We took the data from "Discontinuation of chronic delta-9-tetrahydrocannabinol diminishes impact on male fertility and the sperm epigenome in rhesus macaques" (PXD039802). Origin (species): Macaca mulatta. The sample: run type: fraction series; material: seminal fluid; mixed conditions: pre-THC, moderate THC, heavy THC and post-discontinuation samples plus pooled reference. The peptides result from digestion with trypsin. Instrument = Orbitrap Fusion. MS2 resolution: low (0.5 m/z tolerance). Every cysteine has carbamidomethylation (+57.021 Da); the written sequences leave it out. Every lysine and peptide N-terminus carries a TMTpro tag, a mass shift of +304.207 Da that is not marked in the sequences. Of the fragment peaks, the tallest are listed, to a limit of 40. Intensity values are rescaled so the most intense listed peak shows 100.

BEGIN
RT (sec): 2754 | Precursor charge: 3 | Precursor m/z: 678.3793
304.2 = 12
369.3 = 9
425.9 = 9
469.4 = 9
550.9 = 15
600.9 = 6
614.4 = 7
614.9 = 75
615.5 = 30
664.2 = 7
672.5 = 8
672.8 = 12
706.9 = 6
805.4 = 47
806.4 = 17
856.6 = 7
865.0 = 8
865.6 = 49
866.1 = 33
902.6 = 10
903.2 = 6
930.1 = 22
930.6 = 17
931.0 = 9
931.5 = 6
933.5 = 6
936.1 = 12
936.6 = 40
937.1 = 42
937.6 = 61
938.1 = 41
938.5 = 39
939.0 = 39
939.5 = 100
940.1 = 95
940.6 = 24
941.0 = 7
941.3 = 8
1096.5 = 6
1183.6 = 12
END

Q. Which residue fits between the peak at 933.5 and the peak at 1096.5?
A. The match is tyrosine (Y): gap 163.0, residue mass 163.1.

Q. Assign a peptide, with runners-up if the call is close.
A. KISYQPSSTEER (prob. 99%)

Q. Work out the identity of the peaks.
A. y2+ = 304.2; b1++ = 369.3; b2++ = 425.9; b3++ = 469.4; b4++ = 550.9; b5++ = 614.9; precursor-H2O+++ = 672.8; b7++ = 706.9; y7+ = 805.4; y7+ isotope = 806.4; b10-H2O++ = 856.6; b10++ = 865.6; b11++ = 930.1; y8+ = 933.5; b3+ = 937.6; y9+ = 1096.5; y10+ = 1183.6

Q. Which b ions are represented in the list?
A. b1, b2, b3, b4, b5, b7, b10 and b11.

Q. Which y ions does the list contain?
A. y2, y7, y8, y9 and y10.